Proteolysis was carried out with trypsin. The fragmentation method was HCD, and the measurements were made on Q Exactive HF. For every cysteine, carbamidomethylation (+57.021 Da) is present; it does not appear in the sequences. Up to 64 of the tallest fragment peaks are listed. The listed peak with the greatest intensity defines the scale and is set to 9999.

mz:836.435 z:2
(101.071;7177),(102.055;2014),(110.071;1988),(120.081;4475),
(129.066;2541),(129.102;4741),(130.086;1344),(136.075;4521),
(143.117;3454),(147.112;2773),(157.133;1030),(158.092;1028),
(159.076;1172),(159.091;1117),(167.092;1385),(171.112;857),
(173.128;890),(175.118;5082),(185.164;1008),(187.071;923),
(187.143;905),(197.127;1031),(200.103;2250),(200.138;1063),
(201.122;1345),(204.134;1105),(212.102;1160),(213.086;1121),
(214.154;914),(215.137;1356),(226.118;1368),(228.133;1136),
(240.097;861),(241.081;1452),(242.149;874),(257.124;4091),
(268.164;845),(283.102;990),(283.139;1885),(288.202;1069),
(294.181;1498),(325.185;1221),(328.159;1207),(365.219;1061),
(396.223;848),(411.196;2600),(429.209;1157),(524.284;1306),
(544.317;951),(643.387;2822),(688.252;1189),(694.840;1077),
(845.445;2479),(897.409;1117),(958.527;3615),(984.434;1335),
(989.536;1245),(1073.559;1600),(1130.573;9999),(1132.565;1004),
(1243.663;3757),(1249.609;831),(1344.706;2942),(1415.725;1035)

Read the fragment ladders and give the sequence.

The 2+ precursor ion, m/z 836.435, has neutral mass 1670.855 Da.

y series, read from the C-terminus, beginning at water plus a proton (19.018):
y1 175.118: +156.100 = R
y2 288.202: +113.084 = L/I
y4 544.317: +256.115 = a gap consistent with Q + Q
y5 643.387: +99.070 = V
y7 845.445: +202.058 = a gap that could be A + M, or D + S
y8 958.527: +113.082 = L/I
y9 1073.559: +115.032 = D
y10 1130.573: +57.014 = G
y11 1243.663: +113.090 = L/I
y12 1344.706: +101.043 = T
From the last y ion up to MH+: 327.16 = an unresolved gap

With a proton (1.007) as the starting point, the b ladder from the N-terminus reads:
b? 129.066: +128.059 = a gap that could be Q, or A + G
b? 257.124: +128.058 = Q
b? 328.159: +71.035 = A
b? 429.209: +101.050 = T

The steps fix [128.059]QATLGDL[202.058]V[256.115]LR, where a mass stands for residues that they leave open. L is written for L/I.

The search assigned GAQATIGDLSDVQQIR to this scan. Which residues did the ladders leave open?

GA weighs 128.059, for the gap of 128.059.
SD weighs 202.059, for the gap of 202.058.
QQ weighs 256.117, for the gap of 256.115.
Whole peptide: calculated 1670.859 Da, measured 1670.855.

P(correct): 99%
Fragment assignments: y1 175.118; y2 288.202; y4 544.317; y5 643.387; y7 845.445; y8 958.527; y9 1073.559; y10 1130.573; y11 1243.663; y12 1344.706; b2 129.066; b3 257.124; b4 328.159; b5 429.209; y1-NH3 158.092; b3-NH3 240.097; b5-H2O 411.196; b6-H2O 524.284; a2 101.071; int IG-CO 143.117; int IG 171.112; int LS-CO 173.128; int TI-CO 187.143; int TI-H2O 197.127; int AQ 200.103; int VQ-CO 200.138; int LS 201.122; int QI-CO 214.154; int TI 215.137; int VQ 228.133; int QI 242.149